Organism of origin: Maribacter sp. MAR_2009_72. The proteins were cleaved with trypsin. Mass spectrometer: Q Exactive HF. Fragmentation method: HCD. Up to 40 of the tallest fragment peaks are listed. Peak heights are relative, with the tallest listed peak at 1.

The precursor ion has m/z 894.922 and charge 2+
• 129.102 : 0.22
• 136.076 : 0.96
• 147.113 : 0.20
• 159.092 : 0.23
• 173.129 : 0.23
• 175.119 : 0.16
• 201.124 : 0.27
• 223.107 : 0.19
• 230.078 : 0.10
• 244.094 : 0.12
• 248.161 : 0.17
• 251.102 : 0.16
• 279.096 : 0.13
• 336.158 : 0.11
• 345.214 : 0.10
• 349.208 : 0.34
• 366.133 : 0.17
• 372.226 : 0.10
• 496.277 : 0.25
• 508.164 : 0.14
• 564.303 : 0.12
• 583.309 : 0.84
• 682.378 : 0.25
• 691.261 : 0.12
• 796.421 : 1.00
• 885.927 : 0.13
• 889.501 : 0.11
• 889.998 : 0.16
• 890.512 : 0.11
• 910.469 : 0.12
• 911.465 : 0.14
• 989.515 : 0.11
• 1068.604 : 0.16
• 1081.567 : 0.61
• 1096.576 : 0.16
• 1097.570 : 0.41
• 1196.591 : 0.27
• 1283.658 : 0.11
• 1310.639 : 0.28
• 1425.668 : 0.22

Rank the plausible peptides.
  ISYDNDWVNVSFTTK | very strong

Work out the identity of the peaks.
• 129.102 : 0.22 [y1-H2O]
• 136.076 : 0.96 [immonium Y]
• 147.113 : 0.20 [y1]
• 159.092 : 0.23 [immonium W]
• 173.129 : 0.23 [a2]
• 175.119 : 0.16 [unassigned]
• 201.124 : 0.27 [b2]
• 223.107 : 0.19 [SY-CO internal]
• 230.078 : 0.10 [DN internal]
• 244.094 : 0.12 [unassigned]
• 248.161 : 0.17 [y2]
• 251.102 : 0.16 [SY internal]
• 279.096 : 0.13 [YD internal]
• 336.158 : 0.11 [SFT internal]
• 345.214 : 0.10 [unassigned]
• 349.208 : 0.34 [y3]
• 366.133 : 0.17 [SYD internal]
• 372.226 : 0.10 [unassigned]
• 496.277 : 0.25 [y4]
• 508.164 : 0.14 [YDND internal]
• 564.303 : 0.12 [unassigned]
• 583.309 : 0.84 [y5]
• 682.378 : 0.25 [y6]
• 691.261 : 0.12 [b6-NH3]
• 796.421 : 1.00 [y7]
• 885.927 : 0.13 [precursor-H2O(2+)]
• 889.501 : 0.11 [unassigned]
• 889.998 : 0.16 [unassigned]
• 890.512 : 0.11 [unassigned]
• 910.469 : 0.12 [unassigned]
• 911.465 : 0.14 [unassigned]
• 989.515 : 0.11 [unassigned]
• 1068.604 : 0.16 [unassigned]
• 1081.567 : 0.61 [y9]
• 1096.576 : 0.16 [unassigned]
• 1097.570 : 0.41 [unassigned]
• 1196.591 : 0.27 [y10]
• 1283.658 : 0.11 [unassigned]
• 1310.639 : 0.28 [y11]
• 1425.668 : 0.22 [y12]

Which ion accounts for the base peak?
Peak at m/z 796.421, assigned y7: the last 7 residues (NVSFTTK), charge 1+.

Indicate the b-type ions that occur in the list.
b2.